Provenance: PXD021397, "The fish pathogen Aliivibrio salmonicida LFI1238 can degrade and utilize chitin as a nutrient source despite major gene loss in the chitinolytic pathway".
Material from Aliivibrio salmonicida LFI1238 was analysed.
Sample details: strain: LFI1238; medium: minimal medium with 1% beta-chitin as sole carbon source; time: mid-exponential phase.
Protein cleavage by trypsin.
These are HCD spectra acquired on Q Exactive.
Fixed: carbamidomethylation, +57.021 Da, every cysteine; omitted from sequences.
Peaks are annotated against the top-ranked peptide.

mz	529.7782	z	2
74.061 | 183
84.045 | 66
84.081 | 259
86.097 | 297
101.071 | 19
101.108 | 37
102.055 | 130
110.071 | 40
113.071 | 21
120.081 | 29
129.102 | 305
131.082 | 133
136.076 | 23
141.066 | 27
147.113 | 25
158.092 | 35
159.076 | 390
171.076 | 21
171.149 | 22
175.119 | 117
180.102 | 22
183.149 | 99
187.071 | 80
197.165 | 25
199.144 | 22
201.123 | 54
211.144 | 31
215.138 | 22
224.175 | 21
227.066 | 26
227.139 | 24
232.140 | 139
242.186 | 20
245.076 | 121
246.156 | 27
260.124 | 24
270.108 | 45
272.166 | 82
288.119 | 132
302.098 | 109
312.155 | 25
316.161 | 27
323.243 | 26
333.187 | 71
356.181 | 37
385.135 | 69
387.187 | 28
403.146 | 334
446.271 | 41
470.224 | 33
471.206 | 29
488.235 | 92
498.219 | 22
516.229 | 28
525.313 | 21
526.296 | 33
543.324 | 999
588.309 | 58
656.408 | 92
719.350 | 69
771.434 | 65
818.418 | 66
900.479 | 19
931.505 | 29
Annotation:
y1 +R	175.119
y2 +A	246.156
y3 +S	333.187
y4 +I	446.271
y5 +P	543.324
y5++	272.166
y6 +I	656.408
y7 +D	771.434
y8 +E	900.479
b2 +TG	159.076
b3 +E	288.119
b4 +D	403.146
b5 +I	516.229
y1-NH3	158.092
y3-NH3	316.161
y5-H2O	525.313
y5-NH3	526.296
b2-H2O	141.066
b3-H2O	270.108
b4-H2O	385.135
b5-H2O	498.219
a1	74.061
a2	131.082
a3	260.124
a5	488.235
int IP-CO	183.149
int GE	187.071
int IS	201.123
int IP	211.144
int ED-H2O	227.066
int ED	245.076
int GED	302.098
imm. E-H2O	84.045
imm. L/I	86.097
imm. E	102.055
Suggested sequence: TGEDIPISAR
Confidence: almost certain
Molecular formula: C44H75N13O17 | Theoretical neutral mass: 1057.5404 Da | Error: +1.4 ppm | Matched intensity: 73% | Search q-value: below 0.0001 | Observed mass: 1057.542 Da
Probably mixed in: KLVMGLADGR (2+, m/z 530.30): y2 232.140, b2 242.186, y6 588.309, y7 719.350, y8 818.418, y9 931.505